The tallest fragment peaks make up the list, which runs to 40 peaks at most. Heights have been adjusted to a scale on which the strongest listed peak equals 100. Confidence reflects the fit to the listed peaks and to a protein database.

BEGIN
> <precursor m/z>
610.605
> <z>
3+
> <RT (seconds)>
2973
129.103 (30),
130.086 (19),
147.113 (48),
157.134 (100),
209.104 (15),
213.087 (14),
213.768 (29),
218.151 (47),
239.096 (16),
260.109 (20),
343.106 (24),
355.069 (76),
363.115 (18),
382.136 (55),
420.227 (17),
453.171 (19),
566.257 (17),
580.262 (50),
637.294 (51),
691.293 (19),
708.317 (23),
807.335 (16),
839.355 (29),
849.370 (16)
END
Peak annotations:
y1-H2O 129.103
y1-NH3 130.086
y1 147.113
a2 157.134
int(HA) 209.104
int(PD) 213.087
y2 218.151
int(C[+57.0215]AM) 363.115
int(DEH) 382.136
y4 420.227
int(DEHA) 453.171
b5 566.257
y5 580.262
b6 637.294
y6-NH3 691.293
y6 708.317
y7 839.355
b8 849.370
Matches:
* AIDEHAPDAAMQC[+57.0215]AMAK (prob. 99%)
Modified residues: carbamidomethylation on C13
Chemical formula: C74H120N22O26S3
Matched intensity: 76%
Bonds covered: 9 of 16
Measured neutral mass: 1828.793 Da

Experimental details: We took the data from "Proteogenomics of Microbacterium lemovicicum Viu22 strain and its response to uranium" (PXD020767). Source species: Microbacterium sp. LEw-1055. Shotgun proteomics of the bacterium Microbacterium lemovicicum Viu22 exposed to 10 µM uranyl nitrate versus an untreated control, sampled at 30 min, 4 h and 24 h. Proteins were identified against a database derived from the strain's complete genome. Digestion protease: trypsin. The mass spectrometer used for acquisition was Q Exactive HF.